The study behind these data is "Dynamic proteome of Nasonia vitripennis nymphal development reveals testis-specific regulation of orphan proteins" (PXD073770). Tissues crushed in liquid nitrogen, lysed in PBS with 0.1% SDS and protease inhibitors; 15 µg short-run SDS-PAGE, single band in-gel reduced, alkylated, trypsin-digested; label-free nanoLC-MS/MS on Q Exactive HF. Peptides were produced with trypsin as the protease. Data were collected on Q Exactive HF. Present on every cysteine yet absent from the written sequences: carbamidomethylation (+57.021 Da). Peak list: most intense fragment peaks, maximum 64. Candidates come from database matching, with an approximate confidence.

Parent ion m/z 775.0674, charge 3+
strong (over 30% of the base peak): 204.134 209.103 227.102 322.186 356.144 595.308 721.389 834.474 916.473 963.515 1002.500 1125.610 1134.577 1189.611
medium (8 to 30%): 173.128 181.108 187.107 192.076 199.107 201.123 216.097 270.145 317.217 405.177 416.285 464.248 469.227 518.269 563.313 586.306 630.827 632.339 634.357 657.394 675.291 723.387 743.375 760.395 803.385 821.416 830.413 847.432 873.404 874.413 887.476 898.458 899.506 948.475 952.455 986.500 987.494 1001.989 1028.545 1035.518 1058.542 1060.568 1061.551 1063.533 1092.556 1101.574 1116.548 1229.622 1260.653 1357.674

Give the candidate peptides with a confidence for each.
* VSTSQGDKIFAPEEISAM[+15.9949]VLGK (0.99)

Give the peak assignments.
- int(IS-CO), 173.128
- b2, 187.107
- int(PE-CO), 199.107
- int(IS), 201.123
- y2, 204.134
- int(SQ), 216.097
- int(PE), 227.102
- b3-H2O, 270.145
- y3, 317.217
- int(PEE), 356.144
- int(SAM[+15.9949]V), 405.177
- y4, 416.285
- int(PEEI), 469.227
- y11-CH4SO 2+, 563.313
- y11-H2O 2+, 586.306
- y11 2+, 595.308
- y12 2+, 630.827
- y6, 634.357
- y7-CH4SO, 657.394
- b7, 675.291
- y7, 721.389
- b8, 803.385
- y8, 834.474
- b9-H2O, 898.458
- b9, 916.473
- y9, 963.515
- b10, 1063.533
- y10, 1092.556
- y11-CH4SO, 1125.610
- b11, 1134.577
- y11, 1189.611
- y12, 1260.653
Probably mixed in: AHIVFDFHQQVDQLQELEK (3+), giving b2 209.103, b3 322.186, b7 830.413, y7 887.476, y8 1002.500, y9 1101.574